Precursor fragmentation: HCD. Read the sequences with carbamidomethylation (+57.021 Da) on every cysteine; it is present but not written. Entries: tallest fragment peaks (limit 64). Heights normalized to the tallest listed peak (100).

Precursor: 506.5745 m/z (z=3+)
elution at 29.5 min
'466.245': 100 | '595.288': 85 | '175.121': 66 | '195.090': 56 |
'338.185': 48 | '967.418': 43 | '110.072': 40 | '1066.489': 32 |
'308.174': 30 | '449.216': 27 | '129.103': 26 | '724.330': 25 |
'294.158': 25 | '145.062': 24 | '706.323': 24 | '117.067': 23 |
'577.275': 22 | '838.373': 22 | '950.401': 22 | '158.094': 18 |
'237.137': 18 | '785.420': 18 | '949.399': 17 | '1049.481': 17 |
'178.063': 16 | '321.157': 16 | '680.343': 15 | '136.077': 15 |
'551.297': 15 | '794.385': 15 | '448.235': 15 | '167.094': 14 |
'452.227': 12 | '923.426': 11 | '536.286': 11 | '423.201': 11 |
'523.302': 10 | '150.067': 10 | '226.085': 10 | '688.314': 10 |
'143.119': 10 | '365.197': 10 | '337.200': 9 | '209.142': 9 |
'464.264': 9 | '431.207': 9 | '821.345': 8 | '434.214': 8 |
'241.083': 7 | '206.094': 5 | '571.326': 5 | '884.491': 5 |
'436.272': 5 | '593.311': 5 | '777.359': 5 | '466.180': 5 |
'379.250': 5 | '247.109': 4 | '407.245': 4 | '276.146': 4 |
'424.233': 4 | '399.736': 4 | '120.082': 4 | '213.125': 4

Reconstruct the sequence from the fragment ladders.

The precursor's neutral mass is 1516.702 Da, given m/z 506.5745 and charge 3+.

Reading the y ions from the C-terminus, with water plus a proton (19.018) as the start:
y1 175.121: +156.103 = R
y2 338.185: +163.064 = Y
y3 466.245: +128.060 = Q
y4 595.288: +129.043 = E
y5 724.330: +129.042 = E
y6 838.373: +114.043 = N
y7 967.418: +129.045 = E
y8 1066.489: +99.071 = V
Taking the last y ion from MH+ leaves 451.22 = an open gap

b ladder, read from the N-terminal end, beginning with a proton (1.007):
b2 145.062: +144.055 = possibly G + S
b(n) 452.227: +307.165 = an open gap
b(n) 551.297: +99.070 = V
b(n) 680.343: +129.046 = E
b(n) 794.385: +114.042 = N
b(n) 923.426: +129.041 = E

That gives [144.055 Da][307.165 Da]VENEEQYR; these steps do not settle the rest.

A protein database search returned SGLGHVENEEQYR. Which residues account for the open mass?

SG accounts for the 144.055 gap (calc. 144.053).
LGH accounts for the 307.165 gap (calc. 307.164).
The peptide's calculated mass is 1516.691 Da.

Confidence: confident, 99%
Assigned peaks: immonium H = 110.072; a2 = 117.067; immonium Y = 136.077; b2 = 145.062; y1-NH3 = 158.094; int GH-CO = 167.094; y1 = 175.121; int GH = 195.090; int HV-CO = 209.142; int HV = 237.137; int GHV = 294.158; int LGH = 308.174; y2-NH3 = 321.157; y2 = 338.185; int GLGH = 365.197; int LGHV = 407.245; int GHVE = 423.201; a5 = 424.233; b5-H2O = 434.214; y3-H2O = 448.235; y3-NH3 = 449.216; b5 = 452.227; y3 = 466.245; a6 = 523.302; b6 = 551.297; y4-H2O = 577.275; y4 = 595.288; b7 = 680.343; y5-H2O = 706.323; y5 = 724.330; b8-NH3 = 777.359; b8 = 794.385; y6-NH3 = 821.345; y6 = 838.373; b9 = 923.426; y7-H2O = 949.399; y7 = 967.418; y8 = 1066.489